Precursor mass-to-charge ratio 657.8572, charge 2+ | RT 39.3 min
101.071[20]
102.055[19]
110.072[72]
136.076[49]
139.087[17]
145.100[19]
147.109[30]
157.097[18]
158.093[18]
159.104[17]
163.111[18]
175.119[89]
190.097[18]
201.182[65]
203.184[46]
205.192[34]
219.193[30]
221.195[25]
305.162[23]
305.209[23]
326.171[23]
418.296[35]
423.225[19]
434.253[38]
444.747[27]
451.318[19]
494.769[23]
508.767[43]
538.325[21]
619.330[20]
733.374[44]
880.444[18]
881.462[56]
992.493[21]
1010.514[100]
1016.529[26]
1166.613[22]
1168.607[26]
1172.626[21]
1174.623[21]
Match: (itraq8)-EGQNFIFR
Posterior probability: 98%
Modified residues: an iTRAQ 8-plex tag on the N-terminus; Elemental formula: C53[13C]7H91N16[15N]O16; Theoretical neutral mass: 1313.7035 Da; Error: -2.8 ppm; Intensity explained: 29%; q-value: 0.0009; Neutral mass: 1313.700 Da; Order not shown by the fragments: G2-Q3, I6-F7
Identified fragments:
mz,ion
175.119,y1
881.462,y7
434.253,b1
619.330,b3
733.374,b4
880.444,b5
158.093,y1-NH3
305.162,y2-NH3
101.071,immonium Q
102.055,immonium E
305.209,cleaved tag

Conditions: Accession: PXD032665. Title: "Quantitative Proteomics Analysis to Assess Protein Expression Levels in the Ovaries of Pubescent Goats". Material from Capra hircus was analysed. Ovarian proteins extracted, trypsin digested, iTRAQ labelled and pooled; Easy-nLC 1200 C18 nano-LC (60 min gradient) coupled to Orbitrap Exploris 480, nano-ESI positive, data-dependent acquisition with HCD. Sample conditions: strain: Anhui white goat; material: ovary; itraq mix: prepubertal and pubertal ovaries. The sample was digested using trypsin.